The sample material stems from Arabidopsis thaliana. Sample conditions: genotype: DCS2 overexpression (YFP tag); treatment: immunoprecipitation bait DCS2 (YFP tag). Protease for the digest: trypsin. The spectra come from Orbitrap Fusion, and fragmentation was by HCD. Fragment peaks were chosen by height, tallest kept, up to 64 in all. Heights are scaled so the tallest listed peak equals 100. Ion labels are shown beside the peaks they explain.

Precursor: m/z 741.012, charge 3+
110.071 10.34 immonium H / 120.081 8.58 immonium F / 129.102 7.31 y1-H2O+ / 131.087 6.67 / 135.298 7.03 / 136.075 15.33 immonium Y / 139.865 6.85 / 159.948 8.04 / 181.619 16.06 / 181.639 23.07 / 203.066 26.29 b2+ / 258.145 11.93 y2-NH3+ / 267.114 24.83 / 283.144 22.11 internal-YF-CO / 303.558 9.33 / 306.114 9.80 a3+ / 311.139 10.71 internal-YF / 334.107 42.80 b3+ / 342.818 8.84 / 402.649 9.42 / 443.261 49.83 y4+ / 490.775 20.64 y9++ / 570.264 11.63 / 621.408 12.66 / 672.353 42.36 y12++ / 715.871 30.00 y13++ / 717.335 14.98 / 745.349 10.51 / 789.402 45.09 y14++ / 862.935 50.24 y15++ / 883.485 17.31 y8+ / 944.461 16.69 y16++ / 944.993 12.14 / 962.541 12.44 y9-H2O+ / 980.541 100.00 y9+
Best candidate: SDMYFFSPEHPPLTEPAQK [0.99]
Monoisotopic mass: 2220.0198 Da; Matched intensity: 75%; Bonds covered: 9 of 18; Precursor neutral mass: 2220.014 Da